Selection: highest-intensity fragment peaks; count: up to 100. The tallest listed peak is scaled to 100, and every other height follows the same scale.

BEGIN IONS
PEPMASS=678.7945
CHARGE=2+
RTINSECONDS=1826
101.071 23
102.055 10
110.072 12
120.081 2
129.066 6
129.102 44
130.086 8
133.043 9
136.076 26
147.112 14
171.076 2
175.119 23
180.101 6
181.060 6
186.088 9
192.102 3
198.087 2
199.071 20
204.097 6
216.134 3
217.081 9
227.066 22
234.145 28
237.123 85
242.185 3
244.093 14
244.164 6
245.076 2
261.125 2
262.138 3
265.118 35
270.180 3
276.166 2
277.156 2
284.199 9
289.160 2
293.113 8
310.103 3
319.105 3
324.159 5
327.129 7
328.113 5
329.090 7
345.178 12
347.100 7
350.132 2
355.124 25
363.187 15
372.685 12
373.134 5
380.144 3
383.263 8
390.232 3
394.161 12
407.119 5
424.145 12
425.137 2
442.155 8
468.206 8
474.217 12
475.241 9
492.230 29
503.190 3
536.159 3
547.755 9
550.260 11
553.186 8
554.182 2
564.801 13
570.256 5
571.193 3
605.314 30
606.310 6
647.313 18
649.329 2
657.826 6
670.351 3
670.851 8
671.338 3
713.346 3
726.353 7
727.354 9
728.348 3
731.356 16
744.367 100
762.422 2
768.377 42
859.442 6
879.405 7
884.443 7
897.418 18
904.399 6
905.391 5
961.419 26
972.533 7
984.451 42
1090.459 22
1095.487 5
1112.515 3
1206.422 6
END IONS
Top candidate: EDQSEYLEESK (very strong, 99%)
Modifications: none
Intensity explained: 39%
Cleavages seen: 9 of 10
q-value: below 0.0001
Protein's organism: Nasonia vitripennis
Precursor neutral mass: 1355.574 Da
Order taken from the database: E1-D2
Ion assignments: 101.071 = imm. Q, 102.055 = a1, 129.102 = y1-H2O, 130.086 = y1-NH3, 136.076 = imm. Y, 147.112 = y1, 216.134 = y2-H2O, 217.081 = a2, 227.066 = b2-H2O, 234.145 = y2, 245.076 = b2, 345.178 = y3-H2O, 355.124 = b3-H2O, 363.187 = y3, 373.134 = b3, 380.144 = int(SEY), 442.155 = b4-H2O, 474.217 = y4-H2O, 492.230 = y4, 547.755 = y9-H2O²⁺, 571.193 = b5-H2O, 605.314 = y5, 768.377 = y6, 879.405 = y7-H2O, 897.418 = y7, 984.451 = y8, 1095.487 = y9-NH3, 1112.515 = y9
Further peaks fit a co-eluting peptide: TYEGC[Carbamidomethyl]PPPYDR, charge 2, m/z 677.79; its peaks: 175.119 = y1, 265.118 = b2, 394.161 = b3, 550.260 = y4, 647.313 = y5, 744.367 = y6, 904.399 = y7, 961.419 = y8, 1090.459 = y9

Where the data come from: The sample was sourced from Nasonia vitripennis. Digestion was done with trypsin. The mass spectrometer was Q Exactive HF.